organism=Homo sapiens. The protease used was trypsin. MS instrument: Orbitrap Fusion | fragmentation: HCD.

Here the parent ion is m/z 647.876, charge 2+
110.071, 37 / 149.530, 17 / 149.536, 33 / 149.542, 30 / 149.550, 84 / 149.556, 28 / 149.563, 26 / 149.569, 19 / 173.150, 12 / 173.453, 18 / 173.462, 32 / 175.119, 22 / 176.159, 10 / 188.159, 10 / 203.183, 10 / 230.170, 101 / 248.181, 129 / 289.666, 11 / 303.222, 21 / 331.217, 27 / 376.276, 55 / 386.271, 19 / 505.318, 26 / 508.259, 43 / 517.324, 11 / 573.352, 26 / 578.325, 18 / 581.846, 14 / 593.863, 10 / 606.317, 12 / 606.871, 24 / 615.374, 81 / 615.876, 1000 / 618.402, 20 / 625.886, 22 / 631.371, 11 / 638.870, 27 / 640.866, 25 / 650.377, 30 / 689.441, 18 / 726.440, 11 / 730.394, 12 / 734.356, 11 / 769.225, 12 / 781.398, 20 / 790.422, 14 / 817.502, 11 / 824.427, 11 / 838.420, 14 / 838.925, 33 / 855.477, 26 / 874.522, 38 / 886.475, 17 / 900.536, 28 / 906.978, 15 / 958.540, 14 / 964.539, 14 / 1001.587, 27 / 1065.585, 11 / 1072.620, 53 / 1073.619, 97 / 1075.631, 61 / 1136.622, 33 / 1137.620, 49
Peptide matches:
1. [+229.1629]-TM[+15.9949]QALEK[+229.1629] [90%]
PTMs: a TMT 6/10/11-plex tag on the N-terminus, oxidation on M2 and a TMT 6/10/11-plex tag on K7
Molecular formula: C50[13C]8H101N11[15N]2O17S
Calculated monoisotopic mass: 1293.7368 Da
Intensity explained: 51%
Backbone bonds with an ion: 6 of 6
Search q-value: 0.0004
Observed mass: 1293.737 Da
Order not fixed by the main ion series: none
Peak assignments:
y1 376.276
y2 505.318
y3 618.402
y4 689.441
y5 817.502
y6 964.539
b1 331.217
b3 606.317
b5 790.422
y6-64 900.536
b5-64 726.440
b6-64 855.477
a1 303.222
a3 578.325
prec-64(2+) 615.876
prec-18(2+) 638.870
whole tag 230.170